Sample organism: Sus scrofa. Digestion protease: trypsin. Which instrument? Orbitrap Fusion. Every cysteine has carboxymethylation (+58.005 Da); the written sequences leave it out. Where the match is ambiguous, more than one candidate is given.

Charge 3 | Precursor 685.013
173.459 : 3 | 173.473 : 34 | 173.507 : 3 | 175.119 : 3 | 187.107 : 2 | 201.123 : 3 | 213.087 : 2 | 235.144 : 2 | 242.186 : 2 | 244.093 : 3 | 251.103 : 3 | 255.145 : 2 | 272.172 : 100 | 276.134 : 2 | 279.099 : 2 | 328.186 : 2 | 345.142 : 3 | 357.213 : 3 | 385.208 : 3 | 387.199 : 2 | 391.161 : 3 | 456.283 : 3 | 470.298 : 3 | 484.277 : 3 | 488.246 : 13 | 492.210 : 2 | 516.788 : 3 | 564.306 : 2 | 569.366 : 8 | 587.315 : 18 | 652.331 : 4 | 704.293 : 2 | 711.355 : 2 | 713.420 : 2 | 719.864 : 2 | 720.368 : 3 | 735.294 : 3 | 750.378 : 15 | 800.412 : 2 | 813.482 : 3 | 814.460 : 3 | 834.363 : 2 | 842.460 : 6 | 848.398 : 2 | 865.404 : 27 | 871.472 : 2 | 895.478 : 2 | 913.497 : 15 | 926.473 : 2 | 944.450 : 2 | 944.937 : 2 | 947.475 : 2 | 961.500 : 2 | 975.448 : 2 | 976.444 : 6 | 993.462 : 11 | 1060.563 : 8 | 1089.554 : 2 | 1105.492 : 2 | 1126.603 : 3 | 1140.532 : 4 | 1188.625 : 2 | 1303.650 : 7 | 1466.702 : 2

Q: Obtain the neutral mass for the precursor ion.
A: Neutral mass: 2052.017 Da; formula: (m/z − 1.00728) × 3.

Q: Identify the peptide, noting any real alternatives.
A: LKDIVGSEAFQDYVTDPR
Est. probability: 0.99

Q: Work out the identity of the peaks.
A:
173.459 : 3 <?> | 173.473 : 34 <?> | 173.507 : 3 <?> | 175.119 : 3 <y1> | 187.107 : 2 <?> | 201.123 : 3 <VT internal> | 213.087 : 2 <DP internal> | 235.144 : 2 <?> | 242.186 : 2 <b2> | 244.093 : 3 <QD internal> | 251.103 : 3 <DY-CO internal> | 255.145 : 2 <y2-NH3> | 272.172 : 100 <y2> | 276.134 : 2 <FQ internal> | 279.099 : 2 <DY internal> | 328.186 : 2 <DIV internal> | 345.142 : 3 <GSEA internal> | 357.213 : 3 <b3> | 385.208 : 3 <DIVG internal> | 387.199 : 2 <y3> | 391.161 : 3 <FQD internal> | 456.283 : 3 <KDIV internal> | 470.298 : 3 <b4> | 484.277 : 3 <?> | 488.246 : 13 <y4> | 492.210 : 2 <?> | 516.788 : 3 <?> | 564.306 : 2 <?> | 569.366 : 8 <b5> | 587.315 : 18 <y5> | 652.331 : 4 <b12 2+> | 704.293 : 2 <?> | 711.355 : 2 <?> | 713.420 : 2 <b7> | 719.864 : 2 <?> | 720.368 : 3 <?> | 735.294 : 3 <?> | 750.378 : 15 <y6> | 800.412 : 2 <?> | 813.482 : 3 <?> | 814.460 : 3 <?> | 834.363 : 2 <?> | 842.460 : 6 <b8> | 848.398 : 2 <?> | 865.404 : 27 <y7> | 871.472 : 2 <?> | 895.478 : 2 <?> | 913.497 : 15 <b9> | 926.473 : 2 <?> | 944.450 : 2 <?> | 944.937 : 2 <?> | 947.475 : 2 <?> | 961.500 : 2 <?> | 975.448 : 2 <y8-H2O> | 976.444 : 6 <y8-NH3> | 993.462 : 11 <y8> | 1060.563 : 8 <b10> | 1089.554 : 2 <?> | 1105.492 : 2 <?> | 1126.603 : 3 <?> | 1140.532 : 4 <y9> | 1188.625 : 2 <b11> | 1303.650 : 7 <b12> | 1466.702 : 2 <b13>

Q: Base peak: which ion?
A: m/z: 272.172 | Ion: y2 | Description: the last 2 residues (PR), charge 1+